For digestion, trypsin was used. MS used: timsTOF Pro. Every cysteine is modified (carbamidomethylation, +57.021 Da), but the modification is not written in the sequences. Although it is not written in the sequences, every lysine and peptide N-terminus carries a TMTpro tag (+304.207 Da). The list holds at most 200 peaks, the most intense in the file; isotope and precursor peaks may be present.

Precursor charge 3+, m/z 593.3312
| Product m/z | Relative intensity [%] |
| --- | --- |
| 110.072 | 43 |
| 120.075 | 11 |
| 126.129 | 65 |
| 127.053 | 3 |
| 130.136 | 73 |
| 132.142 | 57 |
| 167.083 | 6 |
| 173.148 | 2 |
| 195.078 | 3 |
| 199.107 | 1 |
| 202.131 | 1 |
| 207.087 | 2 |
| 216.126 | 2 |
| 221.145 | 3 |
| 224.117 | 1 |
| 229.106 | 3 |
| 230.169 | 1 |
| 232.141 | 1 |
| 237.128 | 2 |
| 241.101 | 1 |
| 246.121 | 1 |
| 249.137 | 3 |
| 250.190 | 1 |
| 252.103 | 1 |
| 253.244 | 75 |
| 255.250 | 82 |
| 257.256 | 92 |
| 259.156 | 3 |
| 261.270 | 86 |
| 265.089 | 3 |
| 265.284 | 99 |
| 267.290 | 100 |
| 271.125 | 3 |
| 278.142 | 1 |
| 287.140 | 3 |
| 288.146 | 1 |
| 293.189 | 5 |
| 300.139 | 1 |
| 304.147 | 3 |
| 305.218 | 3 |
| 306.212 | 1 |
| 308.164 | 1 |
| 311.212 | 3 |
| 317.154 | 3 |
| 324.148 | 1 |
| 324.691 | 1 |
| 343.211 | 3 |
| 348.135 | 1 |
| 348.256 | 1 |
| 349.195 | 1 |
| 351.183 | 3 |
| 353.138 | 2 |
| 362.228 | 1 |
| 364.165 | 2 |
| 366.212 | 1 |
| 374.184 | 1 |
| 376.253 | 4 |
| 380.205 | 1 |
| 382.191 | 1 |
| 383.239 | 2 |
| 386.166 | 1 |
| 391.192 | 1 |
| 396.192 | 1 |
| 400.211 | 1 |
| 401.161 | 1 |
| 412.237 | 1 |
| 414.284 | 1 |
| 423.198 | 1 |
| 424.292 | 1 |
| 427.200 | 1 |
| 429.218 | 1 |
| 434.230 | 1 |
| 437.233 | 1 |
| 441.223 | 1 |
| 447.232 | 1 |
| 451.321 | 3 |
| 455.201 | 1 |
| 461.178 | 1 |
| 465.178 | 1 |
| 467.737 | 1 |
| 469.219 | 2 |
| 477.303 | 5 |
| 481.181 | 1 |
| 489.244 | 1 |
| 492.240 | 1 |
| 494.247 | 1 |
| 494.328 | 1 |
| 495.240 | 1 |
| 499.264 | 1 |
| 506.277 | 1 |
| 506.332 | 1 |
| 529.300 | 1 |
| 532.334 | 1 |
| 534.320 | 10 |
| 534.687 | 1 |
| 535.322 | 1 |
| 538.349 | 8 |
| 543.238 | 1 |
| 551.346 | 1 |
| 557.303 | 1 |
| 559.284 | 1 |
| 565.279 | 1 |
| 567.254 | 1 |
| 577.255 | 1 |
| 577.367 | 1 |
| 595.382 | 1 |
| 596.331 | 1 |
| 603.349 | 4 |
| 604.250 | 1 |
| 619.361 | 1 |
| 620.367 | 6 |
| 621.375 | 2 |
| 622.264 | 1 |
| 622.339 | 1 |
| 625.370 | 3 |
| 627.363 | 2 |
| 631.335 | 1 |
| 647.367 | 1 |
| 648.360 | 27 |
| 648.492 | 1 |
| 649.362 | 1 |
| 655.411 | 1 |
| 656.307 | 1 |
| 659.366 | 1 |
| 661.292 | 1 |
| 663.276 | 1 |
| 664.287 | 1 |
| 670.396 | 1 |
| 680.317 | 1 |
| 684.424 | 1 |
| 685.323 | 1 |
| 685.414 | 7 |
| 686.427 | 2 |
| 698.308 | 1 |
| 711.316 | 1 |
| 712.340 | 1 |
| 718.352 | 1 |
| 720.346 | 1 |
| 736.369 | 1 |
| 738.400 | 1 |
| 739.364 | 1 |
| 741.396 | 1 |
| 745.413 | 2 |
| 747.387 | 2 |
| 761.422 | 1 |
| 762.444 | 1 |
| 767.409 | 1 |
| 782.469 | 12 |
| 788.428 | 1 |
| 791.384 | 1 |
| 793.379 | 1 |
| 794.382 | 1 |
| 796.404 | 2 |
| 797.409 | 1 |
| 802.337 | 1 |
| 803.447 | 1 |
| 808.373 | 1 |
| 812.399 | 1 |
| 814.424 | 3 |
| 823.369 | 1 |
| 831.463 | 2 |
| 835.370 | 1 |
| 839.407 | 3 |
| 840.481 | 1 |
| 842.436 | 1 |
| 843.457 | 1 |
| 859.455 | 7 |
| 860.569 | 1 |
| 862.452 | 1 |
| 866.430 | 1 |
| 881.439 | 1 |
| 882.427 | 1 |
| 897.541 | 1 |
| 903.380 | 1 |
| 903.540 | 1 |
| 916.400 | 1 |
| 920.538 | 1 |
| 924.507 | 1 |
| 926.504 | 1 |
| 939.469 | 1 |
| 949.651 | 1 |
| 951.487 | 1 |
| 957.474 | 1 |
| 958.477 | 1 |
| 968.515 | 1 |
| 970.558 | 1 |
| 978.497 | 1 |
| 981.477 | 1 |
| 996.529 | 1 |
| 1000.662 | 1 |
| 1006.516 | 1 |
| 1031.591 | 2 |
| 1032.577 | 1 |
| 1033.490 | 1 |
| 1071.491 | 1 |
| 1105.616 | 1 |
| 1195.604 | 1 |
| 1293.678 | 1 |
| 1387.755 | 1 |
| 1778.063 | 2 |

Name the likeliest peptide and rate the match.
ATGNPNHPFSK
Estimated confidence: 0.99

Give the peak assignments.
imm H (110.072); reporter ion (126.129); reporter ion (130.136); reporter ion (132.142); y3++ (343.211); a1+ (348.256); b1+ (376.253); y1+ (451.321); b2+ (477.303); a3+ (506.332); b3+ (534.320); b3+ isotope (535.322); y2+ (538.349); y7-NH3++ (557.303); a4+ (620.367); a4+ isotope (621.375); b4-NH3+ (631.335); b4+ (648.360); b4+ isotope (649.362); y3+ (685.414); b5+ (745.413); y4+ (782.469); a6+ (831.463); b6-NH3+ (842.436); b6+ (859.455); a7+ (968.515); b7-H2O+ (978.497); b7+ (996.529)

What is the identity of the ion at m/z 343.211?
For m/z 343.211, the assignment is y3++: the last 3 residues (FSK), charge 2+.

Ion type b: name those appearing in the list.
b1, b2, b3, b4, b5, b6 and b7.

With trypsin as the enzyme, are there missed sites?
No, none.